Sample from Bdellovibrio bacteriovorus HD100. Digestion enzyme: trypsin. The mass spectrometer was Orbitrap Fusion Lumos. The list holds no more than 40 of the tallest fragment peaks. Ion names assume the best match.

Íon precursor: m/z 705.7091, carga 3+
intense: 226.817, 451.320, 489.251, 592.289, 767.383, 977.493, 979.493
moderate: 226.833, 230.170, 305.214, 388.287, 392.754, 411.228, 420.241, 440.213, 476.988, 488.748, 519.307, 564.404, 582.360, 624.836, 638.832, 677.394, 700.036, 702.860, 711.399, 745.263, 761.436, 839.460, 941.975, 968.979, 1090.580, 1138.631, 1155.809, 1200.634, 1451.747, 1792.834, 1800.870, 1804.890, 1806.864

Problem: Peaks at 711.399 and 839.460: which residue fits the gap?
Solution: The spacing of 128.061 matches glutamine (Q), whose residue mass is 128.059.

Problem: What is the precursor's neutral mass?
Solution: 2114.105 Da, found by subtracting 1.00728 from the m/z and multiplying the difference by 3.

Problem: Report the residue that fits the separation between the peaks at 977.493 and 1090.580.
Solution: The residue mass of leucine or isoleucine (L/I) is 113.084, which matches the gap of 113.087.

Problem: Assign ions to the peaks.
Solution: cleaved tag at 305.21 | y4-H2O++ at 411.23 | y1 at 451.32 | b6++ at 489.25 | y2 at 582.36 | b8++ at 638.83 | prec-NH3+++ at 700.04 | b9++ at 702.86 | y3 at 711.40 | b10++ at 767.38 | y4 at 839.46 | b6 at 977.49 | b7 at 1090.58 | y6 at 1138.63

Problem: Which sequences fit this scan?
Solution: [+304.2071]-TREGNDLWQEMK[+304.2071]
Certainty: 0.99
Other candidates: -

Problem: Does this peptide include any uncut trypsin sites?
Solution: The peptide has 1, after R2.